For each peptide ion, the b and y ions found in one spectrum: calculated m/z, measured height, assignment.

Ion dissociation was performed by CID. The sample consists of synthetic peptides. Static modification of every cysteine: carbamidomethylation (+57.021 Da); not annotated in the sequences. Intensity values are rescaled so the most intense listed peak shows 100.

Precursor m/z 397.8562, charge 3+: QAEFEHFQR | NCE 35
175.119 3 "y1"
200.103 1 "b2"
294.156 42 "y4^2"
303.178 12 "y2"
329.146 1 "b3"
371.661 1 "b6^2"
432.212 100 "y6^2"
445.196 1 "b7^2"
450.246 49 "y3"
476.214 1 "b4"
496.733 21 "y7^2"
509.225 4 "b8^2"
532.251 5 "y8^2"
605.257 1 "b5"
716.347 1 "y5"
742.315 1 "b6"
863.416 1 "y6"
889.384 1 "b7"

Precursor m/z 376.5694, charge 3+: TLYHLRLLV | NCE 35
118.086 1 "y1"
215.139 8 "b2"
231.170 1 "y2"
258.134 1 "b4^2"
307.223 1 "y5^2"
314.676 1 "b5^2"
344.254 1 "y3"
378.202 1 "b3"
392.727 1 "b6^2"
449.269 3 "b7^2"
457.285 100 "y7^2"
500.355 1 "y4"
505.811 8 "b8^2"
513.827 28 "y8^2"
613.440 4 "y5"
628.345 1 "b5"
750.498 1 "y6"
784.446 1 "b6"
897.531 1 "b7"
913.562 1 "y7"

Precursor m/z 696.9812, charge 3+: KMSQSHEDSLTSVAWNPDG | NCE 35
238.120 1 "b4^2"
260.143 1 "b2"
281.636 1 "b5^2"
288.119 14 "y3"
347.175 1 "b3"
350.166 1 "b6^2"
402.162 8 "y4"
472.201 2 "b8^2"
475.233 1 "b4"
515.717 3 "b9^2"
572.259 5 "b10^2"
588.241 4 "y5"
622.782 11 "b11^2"
659.278 14 "y6"
666.298 9 "b12^2"
699.324 1 "b6"
715.833 17 "b13^2"
751.351 18 "b14^2"
758.347 2 "y7"
807.855 3 "y15^2"
828.367 2 "b7"
844.391 40 "b15^2"
845.379 8 "y8"
871.884 1 "y16^2"
901.412 100 "b16^2"
915.400 1 "y17^2"
943.394 4 "b8"
946.427 2 "y9"
949.939 5 "b17^2"
980.921 10 "y18^2"
1007.452 1 "b18^2"
1030.426 1 "b9"
1059.510 1 "y10"
1143.510 1 "b10"
1146.543 1 "y11"
1261.570 1 "y12"
1430.658 1 "b13"
1501.695 1 "b14"

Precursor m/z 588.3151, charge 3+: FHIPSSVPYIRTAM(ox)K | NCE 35
183.096 1 "y3^2"
285.135 24 "b2"
294.148 1 "y2"
335.171 1 "b6^2"
368.213 1 "y6^2"
398.219 34 "b3"
433.232 1 "b8^2"
466.233 1 "y4"
495.271 1 "b4"
498.271 4 "y8^2"
547.805 1 "y9^2"
571.306 1 "b10^2"
582.303 2 "b5"
591.321 1 "y10^2"
622.334 1 "y5"
634.837 2 "y11^2"
649.356 1 "b11^2"
669.336 1 "b6"
683.363 100 "y12^2"
699.880 1 "b12^2"
735.399 1 "b13^2"
735.418 1 "y6"
739.905 41 "y13^2"
768.404 2 "b7"
808.435 1 "y14^2"
808.916 1 "b14^2"
898.482 1 "y7"
995.534 5 "y8"
1028.520 1 "b9"
1094.603 1 "y9"
1181.635 1 "y10"
1268.667 1 "y11"
1365.719 1 "y12"

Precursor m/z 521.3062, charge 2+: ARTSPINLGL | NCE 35
189.123 10 "y2"
228.146 3 "b2"
257.143 1 "b5^2"
302.207 6 "y3"
313.685 1 "b6^2"
329.193 1 "b3"
370.706 3 "b7^2"
416.225 15 "b4"
416.250 15 "y4"
427.248 37 "b8^2"
455.759 100 "b9^2"
513.278 21 "b5"
529.334 1 "y5"
626.362 19 "b6"
626.387 19 "y6"
713.419 1 "y7"
740.405 15 "b7"
814.467 2 "y8"
853.489 26 "b8"
910.510 12 "b9"
970.568 1 "y9"

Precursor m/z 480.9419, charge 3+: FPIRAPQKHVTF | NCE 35
166.086 20 "y1"
245.128 5 "b2"
252.134 1 "y4^2"
257.660 1 "b4^2"
267.134 16 "y2"
293.179 1 "b5^2"
316.182 5 "y5^2"
358.213 1 "b3"
366.202 2 "y3"
380.211 2 "y6^2"
405.735 5 "b7^2"
428.737 3 "y7^2"
464.256 12 "y8^2"
469.782 20 "b8^2"
503.261 3 "y4"
514.314 6 "b4"
538.312 2 "b9^2"
542.307 9 "y9^2"
585.351 4 "b5"
587.846 55 "b10^2"
598.849 66 "y10^2"
631.356 2 "y5"
638.370 100 "b11^2"
647.375 57 "y11^2"
682.404 1 "b6"
759.415 1 "y6"
810.462 1 "b7"
856.468 1 "y7"
927.505 1 "y8"
938.557 1 "b8"

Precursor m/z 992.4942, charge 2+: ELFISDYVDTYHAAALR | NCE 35
288.203 2 "y2"
359.240 6 "y3"
390.202 13 "b3"
430.277 12 "y4"
501.314 20 "y5"
503.286 5 "b4"
509.259 4 "y9^2"
590.318 3 "b5"
638.373 43 "y6"
640.325 8 "y11^2"
697.839 3 "y12^2"
705.345 10 "b6"
741.355 26 "y13^2"
742.341 2 "b12^2"
777.859 2 "b13^2"
797.897 19 "y14^2"
801.437 29 "y7"
813.378 9 "b14^2"
848.896 10 "b15^2"
868.409 16 "b7"
871.431 33 "y15^2"
902.484 58 "y8"
905.438 19 "b16^2"
927.973 42 "y16^2"
967.477 11 "b8"
1017.511 100 "y9"
1082.504 8 "b9"
1116.580 57 "y10"
1183.552 5 "b10"
1279.643 51 "y11"
1346.615 4 "b11"
1394.670 28 "y12"
1481.702 58 "y13"
1483.674 12 "b12"
1554.711 12 "b13"
1594.786 9 "y14"
1625.748 9 "b14"
1696.785 7 "b15"
1741.854 2 "y15"
1809.869 7 "b16"
1854.938 1 "y16"

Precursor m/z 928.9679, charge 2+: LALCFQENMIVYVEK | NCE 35
276.155 7 "y2"
298.213 2 "b3"
375.224 25 "y3"
441.244 5 "y7^2"
458.243 7 "b4"
498.265 6 "y8^2"
538.287 84 "y4"
605.312 6 "b5"
626.816 7 "y10^2"
637.356 60 "y5"
700.350 10 "y11^2"
733.370 22 "b6"
750.440 44 "y6"
780.365 42 "y12^2"
836.907 100 "y13^2"
862.413 25 "b7"
872.426 41 "y14^2"
881.480 26 "y7"
976.456 10 "b8"
995.523 47 "y8"
1107.496 22 "b9"
1124.566 51 "y9"
1220.580 26 "b10"
1252.624 48 "y10"
1319.649 58 "b11"
1399.693 68 "y11"
1482.712 24 "b12"
1559.723 21 "y12"
1581.780 22 "b13"
1672.807 1 "y13"
1710.823 23 "b14"

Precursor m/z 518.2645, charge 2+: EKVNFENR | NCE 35
175.119 24 "y1"
236.132 2 "b4^2"
258.145 13 "b2"
283.140 3 "y4^2"
289.162 27 "y2"
309.666 4 "b5^2"
340.162 9 "y5^2"
357.213 35 "b3"
389.696 19 "y6^2"
418.204 59 "y3"
431.209 11 "b7^2"
453.743 77 "y7^2"
471.256 17 "b4"
565.273 30 "y4"
618.325 11 "b5"
679.316 91 "y5"
747.367 18 "b6"
778.384 100 "y6"
861.410 12 "b7"
906.479 6 "y7"

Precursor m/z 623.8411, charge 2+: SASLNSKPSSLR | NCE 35
175.119 1 "y1"
246.108 5 "b3"
288.203 1 "y2"
344.211 1 "y6^2"
359.193 2 "b4"
375.235 2 "y3"
387.727 1 "y7^2"
393.211 1 "b8^2"
444.749 7 "y8^2"
462.267 3 "y4"
473.235 3 "b5"
480.243 1 "b10^2"
501.291 14 "y9^2"
536.785 1 "b11^2"
544.807 45 "y10^2"
559.320 100 "y5"
560.267 28 "b6"
580.325 5 "y11^2"
687.415 17 "y6"
688.362 9 "b7"
774.447 30 "y7"
785.415 1 "b8"
872.447 4 "b9"
888.490 32 "y8"
959.479 1 "b10"
1001.574 3 "y9"
1072.563 4 "b11"
1088.606 3 "y10"
1159.643 1 "y11"

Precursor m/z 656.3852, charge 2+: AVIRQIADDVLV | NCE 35
231.170 10 "y2"
284.197 1 "b3"
330.239 2 "y3"
341.224 1 "b6^2"
376.742 1 "b7^2"
434.256 1 "b8^2"
440.298 4 "b4"
445.266 3 "y4"
491.769 7 "b9^2"
541.304 43 "b10^2"
560.293 5 "y5"
568.357 2 "b5"
571.332 3 "y10^2"
597.846 100 "b11^2"
631.330 5 "y6"
681.441 6 "b6"
744.414 1 "y7"
752.478 6 "b7"
867.505 5 "b8"
872.472 1 "y8"
982.532 8 "b9"
1028.573 1 "y9"
1081.600 51 "b10"
1141.658 1 "y10"
1194.684 2 "b11"

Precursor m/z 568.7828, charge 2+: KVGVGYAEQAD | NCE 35
205.082 18 "y2"
221.145 1 "b5^2"
228.171 5 "b2"
285.192 2 "b3"
333.140 12 "y3"
338.195 1 "b7^2"
384.261 27 "b4"
402.716 2 "b8^2"
441.282 8 "b5"
462.183 9 "y4"
466.745 14 "b9^2"
502.264 100 "b10^2"
533.220 29 "y5"
604.345 46 "b6"
675.382 29 "b7"
696.284 5 "y6"
753.305 23 "y7"
804.425 42 "b8"
852.373 5 "y8"
909.395 22 "y9"
932.484 65 "b9"
1003.521 6 "b10"
1008.463 1 "y10"

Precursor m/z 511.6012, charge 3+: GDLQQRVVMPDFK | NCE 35
147.113 1 "y1"
173.056 3 "b2"
205.108 1 "y3^2"
253.634 5 "y4^2"
286.140 9 "b3"
294.181 60 "y2"
319.154 8 "y5^2"
349.683 16 "b6^2"
368.689 5 "y6^2"
399.217 58 "b7^2"
409.208 3 "y3"
414.198 7 "b4"
418.223 3 "y7^2"
448.751 100 "b8^2"
496.273 25 "y8^2"
506.261 31 "y4"
514.271 1 "b9^2"
542.257 4 "b5"
560.303 43 "y9^2"
562.798 1 "b10^2"
620.311 30 "b11^2"
624.332 63 "y10^2"
637.301 98 "y5"
680.874 50 "y11^2"
698.358 9 "b6"
736.370 84 "y6"
738.387 8 "y12^2"
797.426 10 "b7"
835.438 9 "y7"
896.495 10 "b8"
1027.535 9 "b9"